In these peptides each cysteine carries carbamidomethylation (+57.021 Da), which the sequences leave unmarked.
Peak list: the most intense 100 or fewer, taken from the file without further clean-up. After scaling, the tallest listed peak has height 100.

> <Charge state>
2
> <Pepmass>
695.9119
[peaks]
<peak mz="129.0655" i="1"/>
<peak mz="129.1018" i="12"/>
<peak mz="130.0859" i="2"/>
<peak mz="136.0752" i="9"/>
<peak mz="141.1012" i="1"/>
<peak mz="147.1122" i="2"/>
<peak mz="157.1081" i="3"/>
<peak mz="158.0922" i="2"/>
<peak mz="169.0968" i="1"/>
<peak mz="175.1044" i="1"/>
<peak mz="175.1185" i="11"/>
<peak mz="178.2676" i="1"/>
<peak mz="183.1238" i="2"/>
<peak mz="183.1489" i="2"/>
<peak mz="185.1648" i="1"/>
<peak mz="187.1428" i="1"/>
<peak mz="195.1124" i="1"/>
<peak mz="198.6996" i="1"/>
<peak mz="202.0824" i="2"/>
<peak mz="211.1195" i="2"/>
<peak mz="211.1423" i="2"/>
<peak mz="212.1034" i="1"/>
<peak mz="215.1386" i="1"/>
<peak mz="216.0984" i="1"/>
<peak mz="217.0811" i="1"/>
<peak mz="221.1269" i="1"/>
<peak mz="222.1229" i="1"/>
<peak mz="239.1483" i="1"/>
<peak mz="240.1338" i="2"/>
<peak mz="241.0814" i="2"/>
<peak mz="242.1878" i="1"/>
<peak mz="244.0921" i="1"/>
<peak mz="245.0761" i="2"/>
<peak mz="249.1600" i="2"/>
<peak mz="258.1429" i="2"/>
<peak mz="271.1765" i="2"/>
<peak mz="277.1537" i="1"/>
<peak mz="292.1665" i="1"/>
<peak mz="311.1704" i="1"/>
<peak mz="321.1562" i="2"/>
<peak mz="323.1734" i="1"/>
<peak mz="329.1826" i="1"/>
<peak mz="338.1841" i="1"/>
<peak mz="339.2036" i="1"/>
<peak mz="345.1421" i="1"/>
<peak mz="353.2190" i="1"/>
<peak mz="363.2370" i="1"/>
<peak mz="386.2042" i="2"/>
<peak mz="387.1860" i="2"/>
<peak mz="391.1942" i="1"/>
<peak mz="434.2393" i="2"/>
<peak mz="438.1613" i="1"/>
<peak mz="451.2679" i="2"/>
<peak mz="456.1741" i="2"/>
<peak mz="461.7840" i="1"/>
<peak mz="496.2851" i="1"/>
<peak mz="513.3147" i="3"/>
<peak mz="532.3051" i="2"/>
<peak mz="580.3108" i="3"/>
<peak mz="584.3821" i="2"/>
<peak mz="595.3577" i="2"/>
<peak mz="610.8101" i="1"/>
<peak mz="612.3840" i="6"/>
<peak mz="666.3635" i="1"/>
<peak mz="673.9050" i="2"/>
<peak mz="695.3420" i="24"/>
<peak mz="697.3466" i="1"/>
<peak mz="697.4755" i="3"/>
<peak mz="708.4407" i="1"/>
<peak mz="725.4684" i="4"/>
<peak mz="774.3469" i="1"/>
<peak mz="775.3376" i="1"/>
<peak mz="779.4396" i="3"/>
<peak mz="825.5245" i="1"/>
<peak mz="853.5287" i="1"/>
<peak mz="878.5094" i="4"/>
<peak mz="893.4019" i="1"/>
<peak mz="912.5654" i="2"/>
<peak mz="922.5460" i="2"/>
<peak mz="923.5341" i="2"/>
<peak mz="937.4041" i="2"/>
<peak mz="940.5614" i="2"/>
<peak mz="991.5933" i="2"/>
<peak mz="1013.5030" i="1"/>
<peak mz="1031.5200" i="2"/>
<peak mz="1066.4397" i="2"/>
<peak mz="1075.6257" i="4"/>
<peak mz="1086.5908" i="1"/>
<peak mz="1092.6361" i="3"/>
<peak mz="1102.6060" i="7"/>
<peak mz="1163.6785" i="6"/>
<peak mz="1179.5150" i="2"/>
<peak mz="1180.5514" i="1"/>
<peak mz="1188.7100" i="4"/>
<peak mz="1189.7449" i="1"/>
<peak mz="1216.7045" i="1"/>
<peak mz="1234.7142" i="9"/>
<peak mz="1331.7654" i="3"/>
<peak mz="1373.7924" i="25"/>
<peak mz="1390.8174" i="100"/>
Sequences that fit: {"RAATIVLQSYLR": "50%", "RAATIVIQSYLR": "50%"}
I/L variants: identical fragment masses.
Measured neutral mass: 1389.809 Da
Fragment ions under the best match: 136.0752 Imm-Y; 157.1081 y1-H2O; 158.0922 y1-NH3; 175.1185 y1; 211.1195 b2-NH3; 271.1765 y2-NH3; 311.1704 internal LQS-H2O; 329.1826 internal LQS; 363.2370 b7++; 434.2393 y3-NH3; 451.2679 y3; 496.2851 b5-NH3; 513.3147 b5; 595.3577 b6-NH3; 612.3840 b6; 666.3635 y5; 697.4755 a7; 708.4407 b7-NH3; 725.4684 b7; 779.4396 y6; 853.5287 b8; 878.5094 y7; 912.5654 a9; 922.5460 b9-H2O; 923.5341 b9-NH3; 940.5614 b9; 991.5933 y8; 1075.6257 y9-NH3; 1086.5908 b10-NH3; 1092.6361 y9; 1163.6785 y10; 1188.7100 a11; 1216.7045 b11; 1234.7142 y11; 1390.8174 prec

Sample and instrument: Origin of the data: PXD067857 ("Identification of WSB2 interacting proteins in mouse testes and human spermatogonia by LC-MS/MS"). Organisms in this study: Homo sapiens and Mus musculus. Recorded for this sample: material: testis lysate; treatment: anti-WSB2 pull-down. Peptides were generated by digestion with trypsin. The spectra were recorded on Orbitrap Fusion Lumos. Charge deconvolution was applied to those fragments whose charge was readable.